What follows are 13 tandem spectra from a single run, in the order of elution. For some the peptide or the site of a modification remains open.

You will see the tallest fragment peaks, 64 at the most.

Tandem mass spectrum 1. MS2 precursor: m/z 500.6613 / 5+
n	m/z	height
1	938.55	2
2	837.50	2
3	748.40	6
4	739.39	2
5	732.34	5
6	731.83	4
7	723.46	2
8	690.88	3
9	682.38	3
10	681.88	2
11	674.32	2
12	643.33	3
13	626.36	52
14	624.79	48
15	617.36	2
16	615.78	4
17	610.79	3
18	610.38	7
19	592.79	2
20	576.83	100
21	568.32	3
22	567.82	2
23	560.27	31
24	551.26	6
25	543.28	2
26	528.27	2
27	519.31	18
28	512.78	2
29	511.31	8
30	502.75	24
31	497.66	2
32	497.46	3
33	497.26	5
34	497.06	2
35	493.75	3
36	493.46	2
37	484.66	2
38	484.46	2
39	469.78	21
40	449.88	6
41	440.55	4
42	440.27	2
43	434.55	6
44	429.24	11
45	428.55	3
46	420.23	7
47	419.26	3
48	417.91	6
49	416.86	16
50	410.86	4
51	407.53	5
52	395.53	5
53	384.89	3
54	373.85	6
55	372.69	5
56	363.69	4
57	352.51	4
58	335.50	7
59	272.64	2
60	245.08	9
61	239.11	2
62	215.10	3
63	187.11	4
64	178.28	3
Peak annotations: 187.11 = internal VD-CO; 215.10 = internal VD; 239.11 = b2; 245.08 = internal DE; 272.64 = b5^2; 335.50 = b9^3; 363.69 = b7-H2O^2; 372.69 = b7^2; 373.85 = b10^3; 384.89 = y10^3; 416.86 = b11^3; 417.91 = y11^3; 419.26 = y7^2; 420.23 = b8-H2O^2; 429.24 = b8^2; 440.27 = y3; 449.88 = b12^3; 469.78 = y8^2; 493.75 = b9-H2O^2; 497.06 = p-H2O^5; 497.26 = p-NH3^5; 497.46 = p-NH3^5+i; 497.66 = p-NH3^5+2i; 502.75 = b9^2; 511.31 = y4; 519.31 = y9^2; 551.26 = b10-H2O^2; 560.27 = b10^2; 567.82 = y10-H2O^2; 568.32 = y10-NH3^2; 576.83 = y10^2; 610.38 = y5; 615.78 = b11-H2O^2; 617.36 = y11-H2O^2; 624.79 = b11^2; 626.36 = y11^2; 643.33 = b6; 674.32 = b12^2; 681.88 = y12-H2O^2; 682.38 = y12-H2O^2+i; 690.88 = y12^2; 723.46 = y6; 731.83 = b13^2; 732.34 = b13^2+i; 739.39 = y13-H2O^2; 748.40 = y13^2; 837.50 = y7; 938.55 = y8
Peptide matches:
  HTAPHVTLM[Oxidation]DEVDVTNLVAHRK - 99%
Modified residues: oxidation on M9
Precursor mass error: +0.1 ppm
Bonds covered: 16 of 21
Source protein: Dihydrolipoyllysine-residue acetyltransferase component of pyruvate dehydrogenase complex (pdhC, P21883)

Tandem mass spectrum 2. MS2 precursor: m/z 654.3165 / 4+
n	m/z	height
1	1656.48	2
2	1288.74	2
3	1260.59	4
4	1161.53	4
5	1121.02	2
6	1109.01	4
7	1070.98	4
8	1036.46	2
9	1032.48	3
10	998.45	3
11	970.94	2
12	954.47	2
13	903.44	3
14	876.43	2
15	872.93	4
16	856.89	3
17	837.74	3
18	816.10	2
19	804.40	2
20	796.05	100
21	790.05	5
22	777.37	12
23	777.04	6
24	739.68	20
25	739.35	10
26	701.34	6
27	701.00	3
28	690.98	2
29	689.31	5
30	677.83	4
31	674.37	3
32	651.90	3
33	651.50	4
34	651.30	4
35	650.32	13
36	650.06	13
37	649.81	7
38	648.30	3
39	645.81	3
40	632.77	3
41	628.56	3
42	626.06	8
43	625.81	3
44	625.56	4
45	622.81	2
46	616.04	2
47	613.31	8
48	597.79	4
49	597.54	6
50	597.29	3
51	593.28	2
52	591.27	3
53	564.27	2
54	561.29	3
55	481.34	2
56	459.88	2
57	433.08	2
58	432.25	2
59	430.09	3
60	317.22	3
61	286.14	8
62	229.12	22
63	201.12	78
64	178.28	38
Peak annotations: 201.12 = a2; 229.12 = b2; 286.14 = b3; 317.22 = y3; 432.25 = y4; 561.29 = y5; 597.29 = y21^4; 597.54 = y21^4+i; 597.79 = y21^4+2i; 625.56 = y22^4; 625.81 = y22^4+i; 626.06 = y22^4+2i; 649.81 = p-H2O^4; 650.06 = p-NH3^4; 650.32 = p-NH3^4+i; 674.37 = y6; 677.83 = b12^2; 701.00 = y18^3; 701.34 = y18^3+i; 739.35 = y19^3; 739.68 = y19^3+i; 777.04 = y20^3; 777.37 = y20^3+i; 796.05 = y21^3; 903.44 = y8; 970.94 = b17^2; 1032.48 = y9; 1161.53 = y10; 1260.59 = y11
Peptide matches:
  DLGLDGHYHAFKVEENDLEDAVK - 99%
Modified residues: none
Precursor mass error: +0.8 ppm
Bonds covered: 13 of 22
Source protein: Shikimate dehydrogenase (NADP(+)) (aroE, P54374)

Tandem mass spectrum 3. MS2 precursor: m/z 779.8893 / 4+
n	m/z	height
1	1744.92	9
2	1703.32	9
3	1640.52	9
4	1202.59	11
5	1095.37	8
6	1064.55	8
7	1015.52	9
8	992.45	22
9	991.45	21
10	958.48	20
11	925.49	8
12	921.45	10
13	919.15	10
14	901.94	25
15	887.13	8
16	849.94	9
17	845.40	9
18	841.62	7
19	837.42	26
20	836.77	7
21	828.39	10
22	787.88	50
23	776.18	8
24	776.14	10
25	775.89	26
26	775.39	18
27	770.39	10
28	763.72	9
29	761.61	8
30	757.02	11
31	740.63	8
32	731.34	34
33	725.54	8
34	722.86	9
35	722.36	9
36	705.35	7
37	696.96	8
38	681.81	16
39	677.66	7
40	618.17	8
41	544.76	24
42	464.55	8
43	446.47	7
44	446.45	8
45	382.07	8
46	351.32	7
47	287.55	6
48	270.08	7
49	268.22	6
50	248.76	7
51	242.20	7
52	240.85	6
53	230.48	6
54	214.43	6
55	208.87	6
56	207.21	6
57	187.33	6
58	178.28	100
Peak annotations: 544.76 = b9^2; 681.81 = y10^2; 722.36 = b12^2; 722.86 = b12^2+i; 731.34 = y11^2; 763.72 = y18^3; 775.39 = p-H2O^4; 787.88 = y12^2; 828.39 = b7; 837.42 = y13^2; 901.94 = y14^2; 958.48 = y15^2; 991.45 = b8; 992.45 = b8+i
Peptide matches:
  TPYHTVEYPLLEVIVTYHENEREER - 90%
Modified residues: none
Precursor mass error: +1.0 ppm
Bonds covered: 9 of 24
Source protein: NAD kinase 1 (ppnKA, O31612)

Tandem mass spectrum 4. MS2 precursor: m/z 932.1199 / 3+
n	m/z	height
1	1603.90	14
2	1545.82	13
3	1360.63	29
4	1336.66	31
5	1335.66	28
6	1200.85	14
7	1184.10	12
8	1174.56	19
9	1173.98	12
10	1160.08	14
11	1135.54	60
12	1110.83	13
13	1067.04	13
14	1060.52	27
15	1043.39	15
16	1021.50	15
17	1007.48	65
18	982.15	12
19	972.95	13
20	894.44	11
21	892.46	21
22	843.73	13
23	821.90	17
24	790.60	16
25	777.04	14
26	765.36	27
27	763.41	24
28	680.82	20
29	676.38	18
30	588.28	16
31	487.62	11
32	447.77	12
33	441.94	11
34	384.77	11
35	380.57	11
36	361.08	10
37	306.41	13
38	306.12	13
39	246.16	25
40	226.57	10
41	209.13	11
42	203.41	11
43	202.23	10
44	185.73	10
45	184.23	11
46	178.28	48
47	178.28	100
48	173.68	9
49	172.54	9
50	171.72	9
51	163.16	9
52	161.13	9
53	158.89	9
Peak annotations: 246.16 = y2; 676.38 = y6; 680.82 = b13^2; 763.41 = y7; 821.90 = b16-NH3^2; 892.46 = y8; 894.44 = b17^2; 1007.48 = y9; 1060.52 = b10; 1135.54 = y10; 1174.56 = b11; 1335.66 = y12; 1336.66 = y12+i; 1360.63 = b13
Peptide matches:
  GTIAGTHFFQNGEVSIQDESSMLVAR - 90%
Modified residues: none
Precursor mass error: -0.5 ppm
Bonds covered: 10 of 25
Source protein: Probable ribosomal RNA small subunit methyltransferase B (rsmB, P94464)

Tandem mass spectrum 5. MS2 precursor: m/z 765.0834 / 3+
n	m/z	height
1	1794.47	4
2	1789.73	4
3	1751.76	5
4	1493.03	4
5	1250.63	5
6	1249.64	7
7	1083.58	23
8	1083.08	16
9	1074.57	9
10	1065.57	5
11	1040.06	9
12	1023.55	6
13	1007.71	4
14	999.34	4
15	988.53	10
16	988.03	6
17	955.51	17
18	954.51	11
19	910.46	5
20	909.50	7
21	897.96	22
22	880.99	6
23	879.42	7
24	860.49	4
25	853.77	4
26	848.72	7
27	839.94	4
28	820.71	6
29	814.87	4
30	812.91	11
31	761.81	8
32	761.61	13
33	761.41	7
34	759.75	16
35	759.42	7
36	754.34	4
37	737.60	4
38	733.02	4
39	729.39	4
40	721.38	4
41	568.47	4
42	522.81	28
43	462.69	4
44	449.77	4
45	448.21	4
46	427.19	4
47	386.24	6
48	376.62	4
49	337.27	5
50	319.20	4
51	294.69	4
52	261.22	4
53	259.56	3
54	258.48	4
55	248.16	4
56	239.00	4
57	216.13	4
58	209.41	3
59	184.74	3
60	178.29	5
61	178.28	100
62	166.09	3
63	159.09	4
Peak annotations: 216.13 = b2; 248.16 = y2; 319.20 = y3; 386.24 = b4; 522.81 = y9^2; 759.42 = p-NH3^3; 759.75 = p-NH3^3+i; 812.91 = y15^2; 897.96 = y17^2; 954.51 = y18^2; 988.03 = b19^2; 988.53 = b19^2+i; 1023.55 = b20^2; 1074.57 = y21-NH3^2; 1083.08 = y21^2; 1083.58 = y21^2+i; 1249.64 = b13
Peptide matches:
  KSGLLGISGFSSDLRDIVEATK - 90%
Modified residues: none
Precursor mass error: -1.8 ppm
Bonds covered: 8 of 21
Source protein: Acetate kinase (ackA, P37877)

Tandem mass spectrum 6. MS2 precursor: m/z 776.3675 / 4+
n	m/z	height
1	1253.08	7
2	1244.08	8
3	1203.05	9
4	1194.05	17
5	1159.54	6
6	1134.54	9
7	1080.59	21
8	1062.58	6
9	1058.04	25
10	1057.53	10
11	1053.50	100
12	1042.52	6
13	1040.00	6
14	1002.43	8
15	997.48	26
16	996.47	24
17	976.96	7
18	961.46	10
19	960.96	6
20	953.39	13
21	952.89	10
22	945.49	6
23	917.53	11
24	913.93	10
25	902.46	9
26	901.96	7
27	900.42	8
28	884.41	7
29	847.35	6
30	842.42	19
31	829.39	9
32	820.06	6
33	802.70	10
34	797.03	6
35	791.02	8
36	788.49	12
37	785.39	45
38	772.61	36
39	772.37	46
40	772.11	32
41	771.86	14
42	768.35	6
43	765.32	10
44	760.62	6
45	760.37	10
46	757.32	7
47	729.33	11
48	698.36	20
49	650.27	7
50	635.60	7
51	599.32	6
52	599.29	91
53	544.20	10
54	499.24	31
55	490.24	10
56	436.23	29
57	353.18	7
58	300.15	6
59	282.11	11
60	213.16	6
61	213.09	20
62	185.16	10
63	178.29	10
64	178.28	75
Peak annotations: 213.09 = internal PD; 300.15 = y4^2; 436.23 = y3; 490.24 = y8-H2O^2; 499.24 = y8^2; 599.29 = y4; 698.36 = y5; 729.33 = b6; 771.86 = p-H2O^4; 772.11 = p-NH3^4; 772.37 = p-NH3^4+i; 772.61 = p-NH3^4+2i; 785.39 = y6; 842.42 = b7; 900.42 = y7; 960.96 = b16^2; 961.46 = b16^2+i; 976.96 = y17-NH3^2; 996.47 = b17^2; 997.48 = y8; 1053.50 = b18^2; 1159.54 = b20^2; 1194.05 = b21-H2O^2; 1203.05 = b21^2; 1244.08 = b22-NH3^2
Peptide matches:
  [Gln->pyro-Glu]-QHTHLEIYQFDALHGFANPDSVYFNR - 90%
Modified residues: cyclisation to pyroglutamate on the N-terminus
Precursor mass error: -0.4 ppm
Bonds covered: 10 of 25
Source protein: Uncharacterized protein YczH (yczH, O31482)

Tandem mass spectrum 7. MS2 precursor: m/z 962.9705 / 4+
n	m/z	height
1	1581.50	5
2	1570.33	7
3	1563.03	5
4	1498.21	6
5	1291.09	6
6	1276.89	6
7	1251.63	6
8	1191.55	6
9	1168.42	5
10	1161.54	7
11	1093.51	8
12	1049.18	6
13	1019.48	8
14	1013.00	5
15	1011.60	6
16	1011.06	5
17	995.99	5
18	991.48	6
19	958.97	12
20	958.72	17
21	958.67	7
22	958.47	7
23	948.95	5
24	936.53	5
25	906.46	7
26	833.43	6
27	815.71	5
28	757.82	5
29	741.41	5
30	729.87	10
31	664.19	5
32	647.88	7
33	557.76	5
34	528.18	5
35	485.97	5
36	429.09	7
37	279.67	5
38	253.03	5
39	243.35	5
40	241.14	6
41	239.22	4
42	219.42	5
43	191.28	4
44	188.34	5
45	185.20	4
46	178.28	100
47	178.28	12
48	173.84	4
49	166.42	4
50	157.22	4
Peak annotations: 729.87 = y13^2; 906.46 = b14^2; 958.47 = p-H2O^4; 958.72 = p-NH3^4; 958.97 = p-NH3^4+i; 991.48 = b8; 1019.48 = y18^2; 1161.54 = y20^2; 1251.63 = b10; 1291.09 = y22-NH3^2
Peptide matches:
  RLNTDYIDLFYIHFPDEHTPKDEAVNALNEMK - 60%

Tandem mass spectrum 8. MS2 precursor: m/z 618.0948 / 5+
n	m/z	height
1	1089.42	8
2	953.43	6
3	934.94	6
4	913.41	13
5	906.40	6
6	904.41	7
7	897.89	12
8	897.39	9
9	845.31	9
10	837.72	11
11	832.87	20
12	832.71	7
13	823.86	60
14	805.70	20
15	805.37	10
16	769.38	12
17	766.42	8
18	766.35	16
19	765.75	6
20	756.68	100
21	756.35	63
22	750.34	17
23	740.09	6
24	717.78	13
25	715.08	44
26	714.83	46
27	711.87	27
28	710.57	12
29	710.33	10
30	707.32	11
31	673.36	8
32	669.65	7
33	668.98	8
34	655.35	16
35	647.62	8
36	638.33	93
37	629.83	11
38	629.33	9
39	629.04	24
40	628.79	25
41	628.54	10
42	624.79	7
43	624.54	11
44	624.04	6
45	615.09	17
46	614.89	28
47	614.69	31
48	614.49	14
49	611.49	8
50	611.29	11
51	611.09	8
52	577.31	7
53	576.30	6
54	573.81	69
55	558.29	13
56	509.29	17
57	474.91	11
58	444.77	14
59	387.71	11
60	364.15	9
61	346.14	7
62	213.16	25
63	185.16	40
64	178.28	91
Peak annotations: 185.16 = a2; 213.16 = b2; 346.14 = internal FTD-H2O; 364.15 = internal FTD; 444.77 = y7^2; 474.91 = y11^3; 509.29 = y8^2; 558.29 = b5-H2O; 573.81 = y9^2; 576.30 = b5; 614.49 = p-H2O^5; 614.69 = p-NH3^5; 614.89 = p-NH3^5+i; 615.09 = p-NH3^5+2i; 629.33 = y10-H2O^2; 629.83 = y10-H2O^2+i; 638.33 = y10^2; 655.35 = b6-H2O; 668.98 = y16^3; 673.36 = b6; 707.32 = y17^3; 711.87 = y11^2; 756.35 = y18^3; 756.68 = y18^3+i; 766.35 = b13-H2O^2; 769.38 = y12^2; 805.37 = y19^3; 805.70 = y19^3+i; 823.86 = b14-H2O^2; 832.87 = b14^2; 837.72 = y20^3; 897.39 = b15-H2O^2; 897.89 = b15-NH3^2; 906.40 = b15^2
Peptide matches:
  LVFTDPFFDHDTNDFEEELRPFVEK - 99%
Modified residues: none
Precursor mass error: +1.0 ppm
Bonds covered: 12 of 24
Source protein: Methylthioribose kinase (mtnK, O31663)

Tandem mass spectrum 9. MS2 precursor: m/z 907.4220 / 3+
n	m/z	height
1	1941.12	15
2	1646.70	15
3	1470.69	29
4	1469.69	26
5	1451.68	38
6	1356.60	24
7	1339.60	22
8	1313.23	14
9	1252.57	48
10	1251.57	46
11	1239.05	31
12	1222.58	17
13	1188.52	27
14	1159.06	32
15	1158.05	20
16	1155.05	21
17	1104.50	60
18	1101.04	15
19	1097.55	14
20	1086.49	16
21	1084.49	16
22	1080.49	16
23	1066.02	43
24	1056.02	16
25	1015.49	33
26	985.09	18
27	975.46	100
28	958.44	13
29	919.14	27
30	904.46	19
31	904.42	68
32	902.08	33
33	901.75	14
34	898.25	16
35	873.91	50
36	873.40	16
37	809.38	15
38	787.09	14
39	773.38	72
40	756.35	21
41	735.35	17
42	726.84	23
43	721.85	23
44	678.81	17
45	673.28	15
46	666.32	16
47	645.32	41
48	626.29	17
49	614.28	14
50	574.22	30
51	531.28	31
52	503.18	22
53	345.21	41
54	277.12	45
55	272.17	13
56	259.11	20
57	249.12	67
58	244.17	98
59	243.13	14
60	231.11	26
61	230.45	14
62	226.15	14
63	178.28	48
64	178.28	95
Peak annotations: 226.15 = y2-H2O; 244.17 = y2; 249.12 = a2; 259.11 = b2-H2O; 277.12 = b2; 345.21 = y3; 503.18 = b4-H2O; 531.28 = y5; 574.22 = b5-H2O; 626.29 = y11^2; 645.32 = y6; 673.28 = b6-H2O; 678.81 = b12^2; 735.35 = b13^2; 756.35 = y7-NH3; 773.38 = y7; 873.40 = b15^2; 901.75 = p-NH3^3; 902.08 = p-NH3^3+i; 904.42 = y8; 958.44 = y9-NH3; 975.46 = y9; 1015.49 = y18^2; 1056.02 = y19-H2O^2; 1086.49 = y10-H2O; 1104.50 = y10; 1158.05 = y21^2; 1188.52 = b21^2; 1222.58 = y22^2; 1239.05 = b22^2; 1251.57 = y11; 1252.57 = y11+i; 1356.60 = b12; 1451.68 = b13-H2O; 1469.69 = b13; 1470.69 = b13+i
Peptide matches:
  EFEDAVTIHADQIFEAMQNGETPK - 99%
Modified residues: none
Precursor mass error: +0.2 ppm
Bonds covered: 13 of 23
Source protein: DegV domain-containing protein YitS (yitS, P70945)

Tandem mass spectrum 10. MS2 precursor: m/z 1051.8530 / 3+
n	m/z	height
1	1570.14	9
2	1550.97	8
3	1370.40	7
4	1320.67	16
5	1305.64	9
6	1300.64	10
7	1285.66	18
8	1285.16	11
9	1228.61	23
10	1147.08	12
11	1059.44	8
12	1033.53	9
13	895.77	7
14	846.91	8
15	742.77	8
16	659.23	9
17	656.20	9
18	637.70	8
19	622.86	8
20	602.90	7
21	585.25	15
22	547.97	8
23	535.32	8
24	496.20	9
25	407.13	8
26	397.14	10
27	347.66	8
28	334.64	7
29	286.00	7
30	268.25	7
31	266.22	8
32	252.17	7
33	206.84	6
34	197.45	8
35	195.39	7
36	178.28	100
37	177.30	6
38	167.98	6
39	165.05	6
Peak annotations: 397.14 = b4-H2O; 496.20 = b5-H2O; 585.25 = b6; 1147.08 = y20^2; 1228.61 = y21^2; 1285.16 = y22^2; 1285.66 = y22^2+i; 1320.67 = y23^2
Peptide matches:
  [Gln->pyro-Glu]-QTDSVALYEVGSVFLTKEEDTKPVETER - 60%

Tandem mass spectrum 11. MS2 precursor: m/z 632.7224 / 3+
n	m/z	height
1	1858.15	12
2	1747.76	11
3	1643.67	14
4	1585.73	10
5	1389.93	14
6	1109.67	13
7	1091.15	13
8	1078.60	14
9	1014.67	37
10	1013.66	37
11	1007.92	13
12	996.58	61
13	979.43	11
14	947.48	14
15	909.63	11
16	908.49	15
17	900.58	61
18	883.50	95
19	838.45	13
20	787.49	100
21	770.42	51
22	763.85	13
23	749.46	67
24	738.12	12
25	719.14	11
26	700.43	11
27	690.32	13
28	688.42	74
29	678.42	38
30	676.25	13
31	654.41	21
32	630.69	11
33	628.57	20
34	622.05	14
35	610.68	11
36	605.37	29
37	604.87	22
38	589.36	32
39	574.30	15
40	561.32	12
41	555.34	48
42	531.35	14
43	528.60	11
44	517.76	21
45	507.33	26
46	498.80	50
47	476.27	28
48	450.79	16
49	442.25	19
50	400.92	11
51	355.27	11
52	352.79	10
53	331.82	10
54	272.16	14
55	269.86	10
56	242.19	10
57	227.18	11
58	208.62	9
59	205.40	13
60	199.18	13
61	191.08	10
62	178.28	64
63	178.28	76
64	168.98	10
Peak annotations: 199.18 = internal LL-CO; 227.18 = internal LL; 442.25 = b8^2; 450.79 = y8^2; 476.27 = y4; 498.80 = b9^2; 507.33 = y9^2; 555.34 = b10^2; 589.36 = y5; 604.87 = b11^2; 605.37 = b11^2+i; 654.41 = b12^2; 688.42 = y6; 770.42 = b7; 787.49 = y7; 883.50 = b8; 900.58 = y8; 996.58 = b9; 1013.66 = y9; 1014.67 = y9+i; 1109.67 = b10
Peptide matches:
  RLLSQDGILIVVITLDK - 90%
Modified residues: none
Precursor mass error: -0.1 ppm
Bonds covered: 7 of 16
Source protein: Ribonuclease J2 (rnjB, O31760)

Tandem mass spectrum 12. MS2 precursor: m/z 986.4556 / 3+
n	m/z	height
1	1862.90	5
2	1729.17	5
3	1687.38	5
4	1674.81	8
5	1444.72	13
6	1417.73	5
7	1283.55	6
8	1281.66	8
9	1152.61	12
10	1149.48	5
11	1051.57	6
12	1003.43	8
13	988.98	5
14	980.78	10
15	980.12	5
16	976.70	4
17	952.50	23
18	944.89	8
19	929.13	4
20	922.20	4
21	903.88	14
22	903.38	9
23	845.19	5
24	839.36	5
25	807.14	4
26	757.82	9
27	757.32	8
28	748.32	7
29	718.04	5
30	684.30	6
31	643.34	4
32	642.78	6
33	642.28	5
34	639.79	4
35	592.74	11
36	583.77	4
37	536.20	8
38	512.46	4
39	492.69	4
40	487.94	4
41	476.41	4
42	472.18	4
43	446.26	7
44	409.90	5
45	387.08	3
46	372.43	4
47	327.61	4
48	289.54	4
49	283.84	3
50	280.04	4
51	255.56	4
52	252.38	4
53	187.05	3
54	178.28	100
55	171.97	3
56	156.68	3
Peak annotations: 446.26 = y4; 492.69 = b8^2; 536.20 = b9^2; 592.74 = b10^2; 642.28 = b11^2; 642.78 = b11^2+i; 748.32 = b13-H2O^2; 757.32 = b13^2; 757.82 = b13^2+i; 903.38 = b15^2; 903.88 = b15^2+i; 944.89 = b16-H2O^2; 952.50 = y8; 980.78 = p-NH3^3; 1003.43 = b17^2; 1051.57 = y9; 1149.48 = b19^2; 1152.61 = y10; 1281.66 = y11; 1283.55 = b11; 1444.72 = y12; 1674.81 = y14
Peptide matches:
  AYNHDMHDSLVTEYETVYETLDALK - 90%
Modified residues: none
Precursor mass error: +0.4 ppm
Bonds covered: 11 of 24
Source protein: Pyrophosphatase PpaX (ppaX, Q9JMQ2)

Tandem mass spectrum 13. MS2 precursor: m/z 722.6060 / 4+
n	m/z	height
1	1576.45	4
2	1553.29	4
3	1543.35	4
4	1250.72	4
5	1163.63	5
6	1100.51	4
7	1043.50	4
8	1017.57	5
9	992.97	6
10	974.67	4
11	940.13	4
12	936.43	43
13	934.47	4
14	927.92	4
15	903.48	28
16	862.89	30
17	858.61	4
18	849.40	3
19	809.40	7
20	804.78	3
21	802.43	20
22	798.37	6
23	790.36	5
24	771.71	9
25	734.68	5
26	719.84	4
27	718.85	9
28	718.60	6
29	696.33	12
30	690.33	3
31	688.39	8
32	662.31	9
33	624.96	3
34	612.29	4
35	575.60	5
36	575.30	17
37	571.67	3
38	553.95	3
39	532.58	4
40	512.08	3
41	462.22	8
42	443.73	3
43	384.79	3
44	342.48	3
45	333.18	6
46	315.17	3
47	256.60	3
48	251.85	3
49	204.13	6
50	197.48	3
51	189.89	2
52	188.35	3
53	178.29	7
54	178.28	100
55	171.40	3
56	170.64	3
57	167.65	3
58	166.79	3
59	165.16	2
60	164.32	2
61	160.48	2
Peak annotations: 204.13 = y2; 315.17 = y3-H2O; 333.18 = y3; 443.73 = y8-NH3^2; 462.22 = y4; 532.58 = b13^3; 575.30 = y5; 575.60 = b14^3; 662.31 = b16^3; 688.39 = y6; 771.71 = b19^3; 798.37 = b13^2; 802.43 = y7; 809.40 = b20^3; 862.89 = b14^2; 903.48 = y8; 927.92 = b15-NH3^2; 936.43 = b15^2; 992.97 = b16^2; 1043.50 = b17^2; 1100.51 = b18^2; 1163.63 = y10
Peptide matches:
  IHEMEEQLQKEEAEFITNLLEEGK - 90%
Modified residues: none
Precursor mass error: -0.3 ppm
Bonds covered: 10 of 23
Source protein: Transcription-repair-coupling factor (mfd, P37474)

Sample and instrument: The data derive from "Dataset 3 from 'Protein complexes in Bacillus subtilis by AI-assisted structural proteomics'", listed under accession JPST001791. Source organism: Bacillus subtilis subsp. subtilis str. 168. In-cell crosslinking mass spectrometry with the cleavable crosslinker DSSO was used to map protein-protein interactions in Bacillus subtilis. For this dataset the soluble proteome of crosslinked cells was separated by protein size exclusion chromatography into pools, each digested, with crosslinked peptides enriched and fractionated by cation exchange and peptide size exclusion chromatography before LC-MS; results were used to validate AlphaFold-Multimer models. Sample details: strain: 168; material: cells, soluble proteome; treatment: in-cell crosslinking with DSSO; extract: crosslinked peptides enriched by cation exchange and size exclusion chromatography. enzyme=trypsin. MS instrument: Orbitrap Fusion Lumos.